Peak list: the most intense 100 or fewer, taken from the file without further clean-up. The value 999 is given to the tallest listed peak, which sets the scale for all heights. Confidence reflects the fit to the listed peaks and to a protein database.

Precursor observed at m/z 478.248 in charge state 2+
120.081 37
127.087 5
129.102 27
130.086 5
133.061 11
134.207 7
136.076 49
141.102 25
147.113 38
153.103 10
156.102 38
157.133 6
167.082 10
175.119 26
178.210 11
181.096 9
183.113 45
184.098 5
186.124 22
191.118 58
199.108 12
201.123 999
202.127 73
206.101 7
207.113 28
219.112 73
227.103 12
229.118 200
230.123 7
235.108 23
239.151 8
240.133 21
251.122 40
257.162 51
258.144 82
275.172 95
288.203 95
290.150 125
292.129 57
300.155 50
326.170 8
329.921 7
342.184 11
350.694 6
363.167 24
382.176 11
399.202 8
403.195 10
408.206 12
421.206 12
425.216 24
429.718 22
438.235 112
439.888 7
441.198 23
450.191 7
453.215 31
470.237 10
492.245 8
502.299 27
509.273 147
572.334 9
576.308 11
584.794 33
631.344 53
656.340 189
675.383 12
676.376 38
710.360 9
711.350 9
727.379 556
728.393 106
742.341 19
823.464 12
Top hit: DIAFAYQK
Chance of being right: 99%
Other possibilities: none close
Modifications: none
Formula: C45H66N10O13
Share of listed intensity explained: 78%
Backbone bonds with an ion: 6 of 7
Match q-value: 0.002
Protein: Uncharacterized protein LOC113491754 isoform X2 (LOC113491754, A0A7E5V8U2)
Protein's organism: Trichoplusia ni
Matched peaks: 147.113 -> y1, 275.172 -> y2, 438.235 -> y3, 509.273 -> y4, 656.340 -> y5, 727.379 -> y6, 229.118 -> b2, 300.155 -> b3, 129.102 -> y1-H2O, 130.086 -> y1-NH3, 257.162 -> y2-H2O, 258.144 -> y2-NH3, 421.206 -> y3-NH3, 492.245 -> y4-NH3, 201.123 -> a2, 191.118 -> internal AF-CO, 207.113 -> internal AY-CO, 219.112 -> internal AF, 235.108 -> internal AY, 290.150 -> internal AFA, 292.129 -> internal YQ, 363.167 -> internal AYQ, 382.176 -> internal FAY, 453.215 -> internal AFAY, 120.081 -> Imm-F, 136.076 -> Imm-Y, 202.127 -> a2 13C, 230.123 -> b2 13C

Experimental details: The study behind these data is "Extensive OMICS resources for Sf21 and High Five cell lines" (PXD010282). The study's record names Spodoptera frugiperda and Trichoplusia ni. Recorded for this sample: strain: High Five; material: cells; extract: tryptic peptides, high pH reversed-phase prefractionated; method: MaxQuant Andromeda peak list, HCD FTMS. Cleaved with trypsin. Fragment peaks have been charge-reduced to 1+ wherever their charge could be determined.